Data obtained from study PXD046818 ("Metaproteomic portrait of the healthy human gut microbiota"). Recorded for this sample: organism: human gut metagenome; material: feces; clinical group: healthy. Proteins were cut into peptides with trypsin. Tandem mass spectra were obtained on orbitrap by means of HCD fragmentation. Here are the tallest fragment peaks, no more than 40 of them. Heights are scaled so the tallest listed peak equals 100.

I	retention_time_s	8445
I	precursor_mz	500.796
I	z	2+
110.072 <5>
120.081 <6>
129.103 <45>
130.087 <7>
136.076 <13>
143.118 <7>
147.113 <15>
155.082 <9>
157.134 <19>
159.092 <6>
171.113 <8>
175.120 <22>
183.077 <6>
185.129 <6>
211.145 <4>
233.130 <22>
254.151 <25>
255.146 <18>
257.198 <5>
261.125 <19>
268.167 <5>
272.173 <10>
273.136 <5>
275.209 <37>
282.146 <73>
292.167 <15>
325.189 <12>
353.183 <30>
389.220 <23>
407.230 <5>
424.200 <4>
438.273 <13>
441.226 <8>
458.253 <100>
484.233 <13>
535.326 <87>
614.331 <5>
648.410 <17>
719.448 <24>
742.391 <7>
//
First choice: (-17.03)-QAVALPYKK
Probability: 0.99
Modified residues: cyclisation to pyroglutamate on the N-terminus
Chemical formula: C48H77N11O12
Calculated monoisotopic mass: 999.5753 Da
Explained intensity: 72%
Bonds covered: 7 of 8
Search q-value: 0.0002
Observed mass: 999.577 Da
Residues whose order the peaks leave open: Q1-A2
Fragment ions: 129.103 [y(1)-H2O]; 130.087 [y(1)-NH3]; 136.076 [imm Y]; 143.118 [internal-AV-CO]; 147.113 [y(1)]; 155.082 [a(2)]; 157.134 [internal-AL-CO]; 171.113 [internal-AV]; 183.077 [b(2)]; 185.129 [internal-AL]; 211.145 [internal-LP]; 233.130 [internal-PY-CO]; 254.151 [a(3)]; 257.198 [y(2)-H2O]; 261.125 [internal-PY]; 268.167 [y(4)(2+)]; 275.209 [y(2)]; 282.146 [b(3)]; 292.167 [internal-YK]; 325.189 [a(4)]; 353.183 [b(4)]; 389.220 [internal-PYK]; 438.273 [y(3)]; 535.326 [y(4)]; 648.410 [y(5)]; 719.448 [y(6)]